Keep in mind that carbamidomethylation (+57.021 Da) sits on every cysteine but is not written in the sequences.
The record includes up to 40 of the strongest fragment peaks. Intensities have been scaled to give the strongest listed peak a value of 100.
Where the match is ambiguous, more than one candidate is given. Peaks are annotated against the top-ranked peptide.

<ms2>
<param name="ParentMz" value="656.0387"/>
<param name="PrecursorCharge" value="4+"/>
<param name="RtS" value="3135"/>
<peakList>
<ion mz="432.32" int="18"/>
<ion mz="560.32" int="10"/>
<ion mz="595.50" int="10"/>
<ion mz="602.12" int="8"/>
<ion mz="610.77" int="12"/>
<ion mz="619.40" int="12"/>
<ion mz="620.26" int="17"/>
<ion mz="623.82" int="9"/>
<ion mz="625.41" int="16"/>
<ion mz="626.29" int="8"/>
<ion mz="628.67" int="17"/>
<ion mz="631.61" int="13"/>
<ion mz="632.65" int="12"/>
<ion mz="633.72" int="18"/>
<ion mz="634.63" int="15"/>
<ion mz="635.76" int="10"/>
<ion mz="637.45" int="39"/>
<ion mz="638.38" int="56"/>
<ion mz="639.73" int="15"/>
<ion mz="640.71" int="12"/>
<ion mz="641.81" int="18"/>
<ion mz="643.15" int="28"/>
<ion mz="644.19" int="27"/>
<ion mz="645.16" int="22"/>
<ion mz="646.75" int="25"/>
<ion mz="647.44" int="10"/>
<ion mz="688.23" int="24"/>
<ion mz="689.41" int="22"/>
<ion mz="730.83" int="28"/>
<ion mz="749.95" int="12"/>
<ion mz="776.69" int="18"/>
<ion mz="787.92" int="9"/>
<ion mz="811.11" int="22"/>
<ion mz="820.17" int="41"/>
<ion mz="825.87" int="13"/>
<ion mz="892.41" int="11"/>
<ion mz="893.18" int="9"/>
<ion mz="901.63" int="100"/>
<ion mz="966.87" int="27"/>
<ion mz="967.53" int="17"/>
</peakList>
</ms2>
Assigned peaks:
* 432.32 = y4+
* 560.32 = y5+
* 820.17 = b16++
* 901.63 = b17++
ID: FESSINTHPHAADGSSYMEQGNNK - 0.90
Chemical formula: C109H161N33O41S; Theoretical neutral mass: 2620.1248 Da; Cleavages seen: 4 of 23; Organism: Saccharomyces cerevisiae; Residues whose order the peaks leave open: F1-S16, M18-E19, G21-K24

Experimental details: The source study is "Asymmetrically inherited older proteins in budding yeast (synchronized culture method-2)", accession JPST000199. Sampled organism(s): Saccharomyces cerevisiae. The study seeks yeast proteins whose older copies are preferentially retained by mother cells at division, which may contribute to replicative aging. Virgin G1 cells were grown through one synchronized cycle while newly synthesized proteins were labelled with stable-isotope amino acids; mother and daughter cells were then separated and their proteomes analysed in three datasets, each fractionated. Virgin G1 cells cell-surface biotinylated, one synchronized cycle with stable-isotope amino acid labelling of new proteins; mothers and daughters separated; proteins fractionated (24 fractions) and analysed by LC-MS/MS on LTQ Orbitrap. Experimental condition: run type: fraction series; material: mother cells; time: one synchronized cell cycle from virgin G1 cells; fraction: 8. Cleavage enzyme: trypsin. The mass spectrometer was LTQ Orbitrap. MS2 resolution: low (0.5 m/z tolerance).